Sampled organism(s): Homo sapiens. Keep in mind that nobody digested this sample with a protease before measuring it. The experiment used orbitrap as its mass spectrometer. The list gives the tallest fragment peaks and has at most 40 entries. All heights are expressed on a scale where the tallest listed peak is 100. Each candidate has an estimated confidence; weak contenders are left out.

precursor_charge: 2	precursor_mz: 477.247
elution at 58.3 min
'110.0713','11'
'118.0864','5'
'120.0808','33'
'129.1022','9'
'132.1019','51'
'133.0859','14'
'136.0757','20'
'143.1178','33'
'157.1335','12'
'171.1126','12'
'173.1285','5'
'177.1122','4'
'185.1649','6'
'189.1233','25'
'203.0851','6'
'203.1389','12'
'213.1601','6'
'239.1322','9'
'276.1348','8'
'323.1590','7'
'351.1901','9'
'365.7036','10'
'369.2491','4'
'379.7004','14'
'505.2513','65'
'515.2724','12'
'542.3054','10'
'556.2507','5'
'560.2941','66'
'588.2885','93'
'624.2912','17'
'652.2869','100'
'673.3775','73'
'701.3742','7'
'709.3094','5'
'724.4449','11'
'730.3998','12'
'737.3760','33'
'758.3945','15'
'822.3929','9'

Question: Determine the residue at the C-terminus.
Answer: L/I, leucine or isoleucine.

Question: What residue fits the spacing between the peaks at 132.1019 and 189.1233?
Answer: The peaks are 57.0214 apart, matching glycine (G) with residue mass 57.0215.

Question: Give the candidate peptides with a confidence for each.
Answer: GRGSFM[Oxidation]LGL - 99%

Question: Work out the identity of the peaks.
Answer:
- 120.0808: F immonium
- 132.1019: y1
- 171.1126: y2-H2O
- 189.1233: y2
- 505.2513: b5
- 588.2885: b6-CH4SO
- 624.2912: a6
- 652.2869: b6
- 701.3742: b7-CH4SO
- 758.3945: b8-CH4SO
- 822.3929: b8

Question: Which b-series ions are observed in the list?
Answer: b5, b6 and b8.